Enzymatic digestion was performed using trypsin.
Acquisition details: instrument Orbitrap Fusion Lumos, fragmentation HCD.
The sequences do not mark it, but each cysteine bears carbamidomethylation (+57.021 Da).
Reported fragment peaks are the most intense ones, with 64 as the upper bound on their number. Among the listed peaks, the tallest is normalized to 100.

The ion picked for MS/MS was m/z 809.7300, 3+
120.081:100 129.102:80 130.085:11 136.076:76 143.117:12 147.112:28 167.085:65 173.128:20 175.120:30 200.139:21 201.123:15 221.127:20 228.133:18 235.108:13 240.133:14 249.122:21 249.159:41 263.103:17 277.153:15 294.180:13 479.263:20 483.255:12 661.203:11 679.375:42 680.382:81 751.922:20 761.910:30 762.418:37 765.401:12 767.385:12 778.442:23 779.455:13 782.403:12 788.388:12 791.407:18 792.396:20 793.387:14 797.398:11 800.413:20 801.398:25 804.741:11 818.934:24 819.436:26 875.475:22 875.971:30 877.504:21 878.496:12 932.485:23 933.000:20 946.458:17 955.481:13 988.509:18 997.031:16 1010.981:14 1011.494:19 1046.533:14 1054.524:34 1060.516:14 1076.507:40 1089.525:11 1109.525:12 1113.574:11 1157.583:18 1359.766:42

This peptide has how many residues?
Residue count: 21.

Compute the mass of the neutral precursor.
Neutral mass: 2426.168 Da; formula: (m/z − 1.00728) × 3.

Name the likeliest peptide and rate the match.
GDFDENLNYPEQKVVTVGQFK
Reliability: 99%

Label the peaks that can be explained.
120.081 = immonium F, 129.102 = y1-H2O, 130.085 = y1-NH3, 136.076 = immonium Y, 147.112 = y1, 173.128 = internal VT-CO, 200.139 = internal NL-CO, 201.123 = internal VT, 228.133 = internal NL, 235.108 = internal DF-CO, 240.133 = y4++, 263.103 = internal DF, 277.153 = y2-NH3, 294.180 = y2, 479.263 = y4, 483.255 = internal PEQK, 661.203 = b6-NH3, 679.375 = y6, 680.382 = y12++, 761.910 = y13++, 778.442 = y7, 818.934 = y14++, 819.436 = y14++ iso1, 875.475 = y15++, 875.971 = y15++ iso1, 877.504 = y8, 988.509 = y17-NH3++, 997.031 = y17++, 1054.524 = y18++, 1359.766 = y12

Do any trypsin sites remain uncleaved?
Cleavage did not occur after K13; the total is 1.

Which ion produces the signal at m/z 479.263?
m/z 479.263 corresponds to y4, i.e. the last 4 residues (GQFK), charge 1+.

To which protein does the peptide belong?
Vacuolar protein sorting-associated protein 29 (VPS29, Q9UBQ0), residues 61 to 81.

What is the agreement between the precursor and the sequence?
The calculated m/z is 809.7324, so the error is -3.0 ppm.